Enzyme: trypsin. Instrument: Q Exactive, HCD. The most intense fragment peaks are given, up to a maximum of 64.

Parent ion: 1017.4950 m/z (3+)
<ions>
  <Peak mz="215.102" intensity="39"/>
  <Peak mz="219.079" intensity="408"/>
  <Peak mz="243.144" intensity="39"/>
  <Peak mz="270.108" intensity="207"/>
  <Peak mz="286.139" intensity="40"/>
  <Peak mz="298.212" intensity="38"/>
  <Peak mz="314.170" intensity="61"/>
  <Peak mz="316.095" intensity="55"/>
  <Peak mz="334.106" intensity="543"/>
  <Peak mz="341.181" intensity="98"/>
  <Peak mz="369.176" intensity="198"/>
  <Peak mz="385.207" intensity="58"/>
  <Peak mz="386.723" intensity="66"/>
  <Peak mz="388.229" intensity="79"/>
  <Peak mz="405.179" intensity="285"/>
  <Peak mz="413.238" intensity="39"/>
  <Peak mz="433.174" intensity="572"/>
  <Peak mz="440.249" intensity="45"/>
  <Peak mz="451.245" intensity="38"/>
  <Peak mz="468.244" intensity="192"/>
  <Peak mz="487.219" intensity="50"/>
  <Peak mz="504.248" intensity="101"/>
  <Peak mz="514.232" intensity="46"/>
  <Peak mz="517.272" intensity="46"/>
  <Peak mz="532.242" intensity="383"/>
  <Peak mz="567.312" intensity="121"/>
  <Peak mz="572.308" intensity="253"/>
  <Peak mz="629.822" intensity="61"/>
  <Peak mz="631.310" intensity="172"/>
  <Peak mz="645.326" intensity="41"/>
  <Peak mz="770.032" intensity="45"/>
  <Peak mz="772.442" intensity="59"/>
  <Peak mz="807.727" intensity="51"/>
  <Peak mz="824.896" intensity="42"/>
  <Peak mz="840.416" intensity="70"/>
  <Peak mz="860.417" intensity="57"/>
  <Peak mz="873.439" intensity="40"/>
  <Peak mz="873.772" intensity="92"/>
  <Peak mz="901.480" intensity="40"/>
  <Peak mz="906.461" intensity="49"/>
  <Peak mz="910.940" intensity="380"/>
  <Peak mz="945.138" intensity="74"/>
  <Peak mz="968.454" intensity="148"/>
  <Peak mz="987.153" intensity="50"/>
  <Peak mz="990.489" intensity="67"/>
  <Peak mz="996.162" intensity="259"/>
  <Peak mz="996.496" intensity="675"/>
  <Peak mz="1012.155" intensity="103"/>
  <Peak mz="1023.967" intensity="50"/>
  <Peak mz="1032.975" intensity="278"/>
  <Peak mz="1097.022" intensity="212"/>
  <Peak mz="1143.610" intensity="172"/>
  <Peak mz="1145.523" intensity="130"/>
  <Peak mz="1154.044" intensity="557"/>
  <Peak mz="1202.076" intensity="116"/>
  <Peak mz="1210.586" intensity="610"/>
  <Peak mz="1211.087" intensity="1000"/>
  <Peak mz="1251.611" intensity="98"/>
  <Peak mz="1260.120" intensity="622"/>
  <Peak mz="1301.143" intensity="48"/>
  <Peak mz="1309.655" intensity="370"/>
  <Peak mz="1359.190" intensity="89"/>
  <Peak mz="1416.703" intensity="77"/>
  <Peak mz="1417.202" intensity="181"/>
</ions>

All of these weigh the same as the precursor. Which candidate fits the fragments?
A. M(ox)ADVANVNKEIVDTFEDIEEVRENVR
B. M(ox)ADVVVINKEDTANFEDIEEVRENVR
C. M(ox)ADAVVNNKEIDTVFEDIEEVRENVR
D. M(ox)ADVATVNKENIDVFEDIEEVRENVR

Answer: B
The counts of b and y ions that match are 15 for A, 26 for B, 13 for C and 15 for D.

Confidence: high, 99%
Peaks accounted for:
215.10,internal DV
219.08,b2
243.14,internal NK
270.11,b3-CH4SO
286.14,internal ADV
298.21,internal VVV
314.17,internal DVV
316.10,b3-H2O
334.11,b3
369.18,b4-CH4SO
385.21,internal ADVV
386.72,y6++
388.23,y3
405.18,a4
413.24,internal DVVV
433.17,b4
451.25,y7++
468.24,b5-CH4SO
504.25,a5
514.23,b5-H2O
517.27,y4
532.24,b5
567.31,b6-CH4SO
572.31,y9++
629.82,y10++
631.31,b6
772.44,y6
824.90,y13++
860.42,y14++
901.48,y7
906.46,y23+++
910.94,y15++
968.45,y16++
996.16,p-CH4SO+++
996.50,p-CH4SO+++ 13C
1023.97,y17-H2O++
1032.98,y17++
1097.02,y18++
1143.61,y9
1145.52,y19-NH3++
1154.04,y19++
1202.08,y20-NH3++
1210.59,y20++
1211.09,y20++ 13C
1251.61,y21-NH3++
1260.12,y21++
1301.14,y22-NH3++
1309.66,y22++
1359.19,y23++
1416.70,y24++
1417.20,y24++ 13C